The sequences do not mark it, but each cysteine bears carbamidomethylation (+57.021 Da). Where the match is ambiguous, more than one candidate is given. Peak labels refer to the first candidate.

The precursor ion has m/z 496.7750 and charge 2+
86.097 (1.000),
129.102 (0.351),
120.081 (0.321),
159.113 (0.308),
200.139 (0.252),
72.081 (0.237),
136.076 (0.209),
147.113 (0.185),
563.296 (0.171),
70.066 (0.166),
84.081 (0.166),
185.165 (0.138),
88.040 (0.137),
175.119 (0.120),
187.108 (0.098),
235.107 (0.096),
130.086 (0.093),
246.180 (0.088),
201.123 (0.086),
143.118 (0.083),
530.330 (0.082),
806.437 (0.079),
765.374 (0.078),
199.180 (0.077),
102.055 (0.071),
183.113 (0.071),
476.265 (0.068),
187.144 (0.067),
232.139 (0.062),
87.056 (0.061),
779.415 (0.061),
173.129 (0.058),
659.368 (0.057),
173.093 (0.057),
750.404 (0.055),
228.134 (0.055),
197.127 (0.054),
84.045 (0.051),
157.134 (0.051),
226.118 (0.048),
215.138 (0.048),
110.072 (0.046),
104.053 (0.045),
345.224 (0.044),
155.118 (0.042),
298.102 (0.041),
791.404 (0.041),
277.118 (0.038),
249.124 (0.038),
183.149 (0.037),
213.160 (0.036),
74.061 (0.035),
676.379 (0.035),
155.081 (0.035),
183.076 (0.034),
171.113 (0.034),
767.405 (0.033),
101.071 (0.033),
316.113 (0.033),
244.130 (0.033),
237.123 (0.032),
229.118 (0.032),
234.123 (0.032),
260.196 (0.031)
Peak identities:
147.113,y1
530.330,y5
659.368,y6
806.437,y7
187.108,b2
129.102,y1-H2O
130.086,y1-NH3
200.139,y2-H2O
201.123,y2-NH3
159.113,a2
72.081,immonium V
84.045,immonium E-H2O
84.081,immonium K-NH3
86.097,immonium L/I
101.071,immonium Q
102.055,immonium E
120.081,immonium F
Best hit: SVFEALQAK (98%)
Modifications: none; Chemical formula: C45H73N11O14; Error: +1.6 ppm; Share of listed intensity explained: 54%; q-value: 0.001; Neutral mass: 991.535 Da; Order taken from the database: S1-V2, A5-A8

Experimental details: The protein sample was treated with trypsin for digestion.